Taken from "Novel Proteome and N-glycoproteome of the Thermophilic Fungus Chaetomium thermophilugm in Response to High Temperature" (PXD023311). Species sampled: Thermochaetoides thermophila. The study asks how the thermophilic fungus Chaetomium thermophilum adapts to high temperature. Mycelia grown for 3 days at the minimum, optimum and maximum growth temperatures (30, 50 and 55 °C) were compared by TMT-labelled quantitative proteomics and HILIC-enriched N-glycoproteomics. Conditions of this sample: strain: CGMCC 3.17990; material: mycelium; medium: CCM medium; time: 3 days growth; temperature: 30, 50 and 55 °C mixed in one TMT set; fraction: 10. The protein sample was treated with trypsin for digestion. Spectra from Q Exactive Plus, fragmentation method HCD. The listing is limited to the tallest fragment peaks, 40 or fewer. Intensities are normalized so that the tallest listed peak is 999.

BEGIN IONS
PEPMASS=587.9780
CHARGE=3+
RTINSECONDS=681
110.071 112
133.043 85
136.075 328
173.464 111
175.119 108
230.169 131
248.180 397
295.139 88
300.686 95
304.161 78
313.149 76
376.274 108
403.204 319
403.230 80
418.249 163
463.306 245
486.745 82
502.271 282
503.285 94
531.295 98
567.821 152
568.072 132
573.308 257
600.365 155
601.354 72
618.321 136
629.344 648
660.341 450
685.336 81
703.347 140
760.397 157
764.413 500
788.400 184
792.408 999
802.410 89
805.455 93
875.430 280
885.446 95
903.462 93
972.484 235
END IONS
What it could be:
1. [TMT6plex]-N[Deamidated]ADATVTVC[Carbamidomethyl]HSK[TMT6plex]	good, 90%
Mods: a TMT 6/10/11-plex tag on the N-terminus, deamidation on N1, carbamidomethylation on C9 and a TMT 6/10/11-plex tag on K12; Elemental formula: C68[13C]8H126N18[15N]2O25S; Share of listed intensity explained: 20%; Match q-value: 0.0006; From protein: C-1-tetrahydrofolate synthase, cytoplasmic (CTHT_0045900, G0S9H4); Location: 318-329; Taxon: Chaetomium thermophilum; Precursor neutral mass: 1760.912 Da
Fragment matches: 110.071 (imm. H) | 133.043 (imm. C(cam)) | 230.169 (cleaved tag) | 300.686 (y(3)²⁺) | 376.274 (y(1)) | 463.306 (y(2)) | 600.365 (y(3)) | 685.336 (b(5)-H2O) | 703.347 (b(5)) | 760.397 (y(4)) | 802.410 (b(6)) | 885.446 (b(7)-H2O) | 903.462 (b(7))